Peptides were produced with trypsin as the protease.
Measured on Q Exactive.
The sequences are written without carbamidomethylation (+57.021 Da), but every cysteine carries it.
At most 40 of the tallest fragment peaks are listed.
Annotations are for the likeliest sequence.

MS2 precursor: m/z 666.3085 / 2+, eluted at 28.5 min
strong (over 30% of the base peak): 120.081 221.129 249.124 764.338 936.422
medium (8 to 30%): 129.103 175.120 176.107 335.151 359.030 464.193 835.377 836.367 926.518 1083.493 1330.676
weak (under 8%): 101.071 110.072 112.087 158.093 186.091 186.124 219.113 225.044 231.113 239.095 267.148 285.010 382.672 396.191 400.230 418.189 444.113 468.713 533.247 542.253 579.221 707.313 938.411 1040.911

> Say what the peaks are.
175.12  y1 +R
335.15  y2 +C
464.19  y3 +E
579.22  y4 +D
707.31  y5 +K
764.34  y6 +G
382.67  y6^2
835.38  y7 +A
418.19  y7^2
936.42  y8 +T
468.71  y8^2
1083.49  y9 +F
542.25  y9^2
249.12  b2 +TF
396.19  b3 +F
158.09  y1-17
533.25  y9-18^2
231.11  b2-18
221.13  a2
186.12  internal GK
112.09  imm(R-17)
120.08  imm(F)

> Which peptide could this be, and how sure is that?
TFFTAGKDECR (99%)

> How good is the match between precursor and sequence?
The m/z calculates to 666.3061, so the error is +3.6 ppm.

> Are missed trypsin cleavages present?
Yes, 1; the enzyme did not cut after K7.